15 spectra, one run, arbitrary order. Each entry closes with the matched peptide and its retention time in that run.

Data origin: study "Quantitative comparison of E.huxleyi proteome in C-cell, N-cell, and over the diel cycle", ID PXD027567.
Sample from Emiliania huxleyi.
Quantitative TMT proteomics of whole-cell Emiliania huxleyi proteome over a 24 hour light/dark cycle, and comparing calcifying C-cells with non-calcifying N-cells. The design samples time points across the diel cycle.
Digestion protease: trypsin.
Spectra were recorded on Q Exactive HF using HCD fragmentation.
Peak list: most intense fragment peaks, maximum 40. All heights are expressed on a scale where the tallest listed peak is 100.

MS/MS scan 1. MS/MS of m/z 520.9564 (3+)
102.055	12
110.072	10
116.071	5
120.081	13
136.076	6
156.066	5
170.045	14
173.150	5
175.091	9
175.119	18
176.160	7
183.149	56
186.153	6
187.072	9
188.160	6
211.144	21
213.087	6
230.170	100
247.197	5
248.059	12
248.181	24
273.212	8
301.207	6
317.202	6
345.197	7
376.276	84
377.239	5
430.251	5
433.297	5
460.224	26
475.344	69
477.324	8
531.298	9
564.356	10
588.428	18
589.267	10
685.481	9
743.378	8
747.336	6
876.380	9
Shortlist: {"[TMT6plex]-DDETGEPLVK[TMT6plex]": 0.99}
Labelled peaks: imm(E) = 102.055, intact tag = 230.170, a1 = 317.202, b1 = 345.197, y1 = 376.276, b2 = 460.224, y2 = 475.344, y3 = 588.428, b3 = 589.267, y4 = 685.481, b5 = 747.336, b6 = 876.380
Recorded at 81.3 min

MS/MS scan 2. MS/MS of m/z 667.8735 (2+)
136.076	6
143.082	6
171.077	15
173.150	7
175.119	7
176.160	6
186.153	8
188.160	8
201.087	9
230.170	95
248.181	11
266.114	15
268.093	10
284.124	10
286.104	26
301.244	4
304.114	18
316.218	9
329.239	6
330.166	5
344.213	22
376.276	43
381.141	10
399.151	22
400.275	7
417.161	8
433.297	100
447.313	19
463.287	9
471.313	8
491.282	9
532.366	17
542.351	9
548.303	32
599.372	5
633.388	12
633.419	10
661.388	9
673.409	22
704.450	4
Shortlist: {"[Acetyl]-ASTDLTATVGK[TMT6plex]": 0.99}
Labelled peaks: b2 = 201.087, intact tag = 230.170, b3-H2O = 284.124, internal STD-H2O = 286.104, internal STD = 304.114, internal TDL = 330.166, y5-NH3(2+) = 344.213, y1 = 376.276, b4-H2O = 399.151, b4 = 417.161, y2 = 433.297, y3 = 532.366, y4 = 633.419, y5 = 704.450
Recorded at 120.9 min

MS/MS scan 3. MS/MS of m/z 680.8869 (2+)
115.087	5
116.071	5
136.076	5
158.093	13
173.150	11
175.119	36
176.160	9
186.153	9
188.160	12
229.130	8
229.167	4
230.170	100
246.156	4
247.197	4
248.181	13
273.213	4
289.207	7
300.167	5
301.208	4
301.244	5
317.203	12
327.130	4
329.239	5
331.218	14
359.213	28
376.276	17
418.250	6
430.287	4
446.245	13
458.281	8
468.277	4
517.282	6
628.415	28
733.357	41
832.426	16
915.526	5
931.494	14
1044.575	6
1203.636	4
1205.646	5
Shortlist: {"[TMT6plex]-SEATDVVLAAR": 0.99}
Labelled peaks: y1-NH3 = 158.093, y1 = 175.119, y2-NH3 = 229.130, intact tag = 230.170, y2 = 246.156, a1 = 289.207, y3-NH3 = 300.167, b1 = 317.203, a2 = 418.250, b2 = 446.245, b3 = 517.282, y6 = 628.415, b5 = 733.357, b6 = 832.426, y9 = 915.526, b7 = 931.494, b8 = 1044.575
Recorded at 85.9 min

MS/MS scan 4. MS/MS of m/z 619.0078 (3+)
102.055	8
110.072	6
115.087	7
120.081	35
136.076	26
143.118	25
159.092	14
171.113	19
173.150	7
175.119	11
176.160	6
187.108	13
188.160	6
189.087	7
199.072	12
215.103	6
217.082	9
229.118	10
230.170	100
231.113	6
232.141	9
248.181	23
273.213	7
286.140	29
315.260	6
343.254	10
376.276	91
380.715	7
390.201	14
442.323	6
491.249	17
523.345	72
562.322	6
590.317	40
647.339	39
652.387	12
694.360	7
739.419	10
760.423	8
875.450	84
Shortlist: {"[TMT6plex]-C[Carbamidomethyl]TVGLDVAASEFK[TMT6plex]": 0.99}
Labelled peaks: imm(E) = 102.055, imm(F) = 120.081, internal GL-CO = 143.118, internal GL = 171.113, internal DV-CO = 187.108, internal SE-CO = 189.087, internal SE-H2O = 199.072, internal DV = 215.103, internal SE = 217.082, internal LD = 229.118, intact tag = 230.170, internal GLD = 286.140, y1 = 376.276, b1 = 390.201, b2 = 491.249, y2 = 523.345, a3 = 562.322, b3 = 590.317, b4 = 647.339, y3 = 652.387, y4 = 739.419, b5 = 760.423, b6 = 875.450
Recorded at 168.0 min

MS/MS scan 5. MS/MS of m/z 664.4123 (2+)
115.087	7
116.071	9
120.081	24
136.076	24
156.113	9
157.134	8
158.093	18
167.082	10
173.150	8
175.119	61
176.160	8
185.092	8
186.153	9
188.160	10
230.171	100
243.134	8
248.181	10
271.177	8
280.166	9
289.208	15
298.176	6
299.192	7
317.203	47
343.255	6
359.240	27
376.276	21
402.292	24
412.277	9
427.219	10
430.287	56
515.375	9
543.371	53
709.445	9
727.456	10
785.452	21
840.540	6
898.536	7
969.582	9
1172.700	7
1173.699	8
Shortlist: {"[TMT6plex]-SLLPSLEALR": 0.99}
Labelled peaks: y1-NH3 = 158.093, internal PS-H2O = 167.082, y1 = 175.119, internal PS = 185.092, intact tag = 230.171, internal LE = 243.134, y2-NH3 = 271.177, internal LPS-H2O = 280.166, a1 = 289.208, internal LPS = 298.176, b1 = 317.203, y3 = 359.240, a2 = 402.292, b2-H2O = 412.277, internal PSLE = 427.219, b2 = 430.287, a3 = 515.375, b3 = 543.371, b5-H2O = 709.445, b5 = 727.456, y7 = 785.452, b6 = 840.540, y8 = 898.536, b7 = 969.582
Recorded at 187.5 min

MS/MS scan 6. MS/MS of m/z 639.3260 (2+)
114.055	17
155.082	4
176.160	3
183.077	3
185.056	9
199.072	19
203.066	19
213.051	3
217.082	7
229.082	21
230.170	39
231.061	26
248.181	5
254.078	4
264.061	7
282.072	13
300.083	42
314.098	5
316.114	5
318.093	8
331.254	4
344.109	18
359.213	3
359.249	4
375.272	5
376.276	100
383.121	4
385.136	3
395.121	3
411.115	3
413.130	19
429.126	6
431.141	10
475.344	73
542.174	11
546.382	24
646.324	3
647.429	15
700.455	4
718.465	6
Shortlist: {"[Acetyl]-ADDSEATAVK[TMT6plex]": 0.99}
Labelled peaks: b1 = 114.055, internal DS-H2O = 185.056, internal SE-H2O = 199.072, internal DS = 203.066, internal SE = 217.082, b2 = 229.082, intact tag = 230.170, internal DD = 231.061, internal DDS-H2O = 300.083, a3 = 316.114, internal DDS = 318.093, b3 = 344.109, y1-NH3 = 359.249, y1 = 376.276, b4-H2O = 413.130, b4 = 431.141, y2 = 475.344, b5-H2O = 542.174, y3 = 546.382, y4 = 647.429, y5-H2O = 700.455, y5 = 718.465
Recorded at 54.7 min

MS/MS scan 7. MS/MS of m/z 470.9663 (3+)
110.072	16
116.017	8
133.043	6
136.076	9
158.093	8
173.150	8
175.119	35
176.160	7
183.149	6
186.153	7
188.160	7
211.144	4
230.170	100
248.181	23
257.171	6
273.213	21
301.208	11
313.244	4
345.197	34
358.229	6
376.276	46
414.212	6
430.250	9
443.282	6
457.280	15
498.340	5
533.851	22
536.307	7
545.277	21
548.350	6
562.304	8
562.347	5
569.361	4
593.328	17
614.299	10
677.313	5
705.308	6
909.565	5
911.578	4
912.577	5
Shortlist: {"[TMT6plex]-DPNK[TMT6plex]PIIR": 0.98}
Labelled peaks: y1-NH3 = 158.093, y1 = 175.119, intact tag = 230.170, b1 = 345.197, b4(2+) = 457.280, y4 = 498.340, y7(2+) = 533.851, b6(2+) = 562.347, internal PNK[TMT6plex] = 569.361
Recorded at 46.1 min

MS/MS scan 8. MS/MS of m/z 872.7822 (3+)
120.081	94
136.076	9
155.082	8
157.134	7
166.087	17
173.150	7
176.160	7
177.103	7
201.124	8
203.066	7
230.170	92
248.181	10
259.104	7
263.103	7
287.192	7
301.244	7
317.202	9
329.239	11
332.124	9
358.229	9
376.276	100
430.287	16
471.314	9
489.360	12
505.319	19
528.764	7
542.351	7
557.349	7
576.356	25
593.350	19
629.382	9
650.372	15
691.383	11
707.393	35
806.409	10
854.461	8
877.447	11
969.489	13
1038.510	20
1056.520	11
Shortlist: {"[TMT6plex]-SLYGGFDSLALSNGQADDAEK[TMT6plex]": 0.99}
Labelled peaks: imm(F) = 120.081, imm(Y) = 136.076, internal SL = 201.124, internal DS = 203.066, intact tag = 230.170, internal SNG = 259.104, internal FD = 263.103, b1 = 317.202, y1 = 376.276, b2 = 430.287, y2 = 505.319, y3 = 576.356, b3 = 593.350, b4 = 650.372, y4 = 691.383, b5 = 707.393, y5 = 806.409, b6 = 854.461, y6 = 877.447, b7 = 969.489, b8-H2O = 1038.510, b8 = 1056.520
Recorded at 183.6 min

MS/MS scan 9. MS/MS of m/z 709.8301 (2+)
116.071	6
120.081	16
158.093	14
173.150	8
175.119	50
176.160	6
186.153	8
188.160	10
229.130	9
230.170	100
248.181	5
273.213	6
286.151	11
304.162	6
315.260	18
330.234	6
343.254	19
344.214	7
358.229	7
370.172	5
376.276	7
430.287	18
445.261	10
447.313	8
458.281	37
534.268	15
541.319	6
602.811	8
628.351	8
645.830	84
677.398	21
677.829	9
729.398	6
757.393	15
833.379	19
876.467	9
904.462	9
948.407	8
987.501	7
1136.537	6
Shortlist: {"[TMT6plex]-LDM[Oxidation]SEFM[Oxidation]ER": 0.99}
Labelled peaks: imm(F) = 120.081, y1-NH3 = 158.093, y1 = 175.119, intact tag = 230.170, y2-H2O = 286.151, y2 = 304.162, a1 = 315.260, b1 = 343.254, a2 = 430.287, b2 = 458.281, y4-CH4SO = 534.268, b3-CH4SO = 541.319, b4-CH4SO = 628.351, precursor-CH4SO(2+) = 677.829, b5-CH4SO = 757.393, b6-CH4SO = 904.462
Recorded at 77.3 min

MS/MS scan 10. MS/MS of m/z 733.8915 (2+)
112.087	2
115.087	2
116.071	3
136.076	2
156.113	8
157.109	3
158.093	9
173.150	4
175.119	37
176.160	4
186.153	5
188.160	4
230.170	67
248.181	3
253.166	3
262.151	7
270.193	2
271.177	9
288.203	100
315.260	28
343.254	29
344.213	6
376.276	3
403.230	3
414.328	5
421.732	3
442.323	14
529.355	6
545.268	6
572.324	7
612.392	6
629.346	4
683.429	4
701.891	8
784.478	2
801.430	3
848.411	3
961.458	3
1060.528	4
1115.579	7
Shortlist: {"[TMT6plex]-IVSM[Oxidation]ATSEDIR": 0.99}
Labelled peaks: imm(R-NH3) = 112.087, y1-H2O = 157.109, y1-NH3 = 158.093, y1 = 175.119, intact tag = 230.170, y2-H2O = 270.193, y2-NH3 = 271.177, y2 = 288.203, a1 = 315.260, b1 = 343.254, y3 = 403.230, a2 = 414.328, b2 = 442.323, b3 = 529.355, b4-CH4SO = 612.392, b5-CH4SO = 683.429, precursor-CH4SO(2+) = 701.891, b6-CH4SO = 784.478, y9-CH4SO = 961.458, y10-CH4SO = 1060.528, b9-CH4SO = 1115.579
Recorded at 75.9 min

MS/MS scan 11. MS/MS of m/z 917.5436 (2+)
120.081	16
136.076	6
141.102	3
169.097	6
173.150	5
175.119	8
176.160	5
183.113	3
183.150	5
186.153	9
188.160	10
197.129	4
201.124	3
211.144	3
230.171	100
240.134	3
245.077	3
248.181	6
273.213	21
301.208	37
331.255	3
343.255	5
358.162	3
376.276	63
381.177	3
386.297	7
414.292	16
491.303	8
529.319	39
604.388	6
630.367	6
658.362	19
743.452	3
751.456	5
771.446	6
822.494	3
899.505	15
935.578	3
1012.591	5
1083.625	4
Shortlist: {"[TMT6plex]-ALDELQLAFLDK[TMT6plex]": 0.99}
Labelled peaks: imm(F) = 120.081, intact tag = 230.171, internal DE = 245.077, a1 = 273.213, b1 = 301.208, internal LDE = 358.162, y1 = 376.276, a2 = 386.297, b2 = 414.292, y2 = 491.303, b3 = 529.319, y3 = 604.388, a4 = 630.367, b4 = 658.362, a5 = 743.452, y4 = 751.456, b5 = 771.446, y5 = 822.494, b6 = 899.505, y6 = 935.578, b7 = 1012.591, b8 = 1083.625
Recorded at 225.6 min

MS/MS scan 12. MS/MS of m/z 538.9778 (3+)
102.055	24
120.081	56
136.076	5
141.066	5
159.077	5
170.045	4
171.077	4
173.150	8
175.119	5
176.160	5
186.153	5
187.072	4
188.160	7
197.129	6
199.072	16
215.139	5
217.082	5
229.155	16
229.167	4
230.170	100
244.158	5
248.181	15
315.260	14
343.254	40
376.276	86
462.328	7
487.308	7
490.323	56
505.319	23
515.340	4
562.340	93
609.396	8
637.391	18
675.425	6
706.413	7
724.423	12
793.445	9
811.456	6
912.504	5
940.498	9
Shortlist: {"[TMT6plex]-LFFSSEIGEK[TMT6plex]": 0.99}
Labelled peaks: imm(E) = 102.055, imm(F) = 120.081, internal GE-CO = 159.077, internal GE = 187.072, internal SE-H2O = 199.072, internal SE = 217.082, intact tag = 230.170, y2-H2O(2+) = 244.158, a1 = 315.260, b1 = 343.254, y1 = 376.276, a2 = 462.328, y2-H2O = 487.308, b2 = 490.323, y2 = 505.319, y3 = 562.340, a3 = 609.396, b3 = 637.391, y4 = 675.425, b4-H2O = 706.413, b4 = 724.423, b5-H2O = 793.445, b5 = 811.456, a6 = 912.504, b6 = 940.498
Recorded at 183.4 min

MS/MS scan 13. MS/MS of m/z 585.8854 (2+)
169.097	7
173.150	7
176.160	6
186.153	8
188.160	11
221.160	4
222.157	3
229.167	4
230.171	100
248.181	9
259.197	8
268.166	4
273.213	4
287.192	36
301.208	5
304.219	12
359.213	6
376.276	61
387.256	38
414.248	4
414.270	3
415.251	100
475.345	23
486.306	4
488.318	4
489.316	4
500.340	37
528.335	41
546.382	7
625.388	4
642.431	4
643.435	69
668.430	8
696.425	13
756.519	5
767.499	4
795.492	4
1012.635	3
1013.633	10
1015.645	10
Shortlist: {"[TMT6plex]-GQLPAVK[TMT6plex]": 0.99}
Labelled peaks: internal PA = 169.097, intact tag = 230.171, a1 = 259.197, internal PAV = 268.166, b1 = 287.192, y1 = 376.276, a2 = 387.256, b2 = 415.251, y2 = 475.345, a3 = 500.340, b3 = 528.335, y3 = 546.382, b4 = 625.388, y4 = 643.435, a5 = 668.430, b5 = 696.425, y5 = 756.519, a6 = 767.499, b6 = 795.492
Recorded at 75.4 min

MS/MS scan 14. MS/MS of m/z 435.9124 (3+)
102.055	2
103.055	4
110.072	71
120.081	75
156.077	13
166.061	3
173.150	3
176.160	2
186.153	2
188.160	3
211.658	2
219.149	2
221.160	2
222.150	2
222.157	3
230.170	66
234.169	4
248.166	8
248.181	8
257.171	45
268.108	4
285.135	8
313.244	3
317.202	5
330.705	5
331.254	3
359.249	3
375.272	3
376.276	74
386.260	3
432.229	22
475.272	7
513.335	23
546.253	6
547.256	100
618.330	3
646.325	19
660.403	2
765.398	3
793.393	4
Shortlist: {"[TMT6plex]-SDDVFHK[TMT6plex]": 0.99}
Labelled peaks: imm(H) = 110.072, imm(F) = 120.081, intact tag = 230.170, y2(2+) = 257.171, internal FH = 285.135, b1 = 317.202, y3(2+) = 330.705, y1-NH3 = 359.249, y1 = 376.276, b2 = 432.229, y2 = 513.335, b3 = 547.256, a4 = 618.330, b4 = 646.325, y3 = 660.403, a5 = 765.398, b5 = 793.393
Recorded at 55.6 min

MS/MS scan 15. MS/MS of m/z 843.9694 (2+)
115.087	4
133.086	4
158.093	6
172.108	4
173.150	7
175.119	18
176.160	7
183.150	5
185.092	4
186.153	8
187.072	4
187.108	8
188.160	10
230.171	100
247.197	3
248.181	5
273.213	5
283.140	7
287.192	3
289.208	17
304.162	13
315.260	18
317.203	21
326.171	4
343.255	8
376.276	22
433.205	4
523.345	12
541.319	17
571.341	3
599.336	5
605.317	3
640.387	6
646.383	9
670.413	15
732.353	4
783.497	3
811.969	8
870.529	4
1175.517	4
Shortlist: {"[TMT6plex]-SPGQM[Oxidation]ASIFFK[TMT6plex]": 0.99}
Labelled peaks: intact tag = 230.171, internal PGQ = 283.140, a1 = 289.208, b1 = 317.203, y1 = 376.276, y2 = 523.345, a4 = 571.341, b4 = 599.336, y3 = 670.413, y4 = 783.497, precursor-CH4SO(2+) = 811.969, y5 = 870.529
Recorded at 152.4 min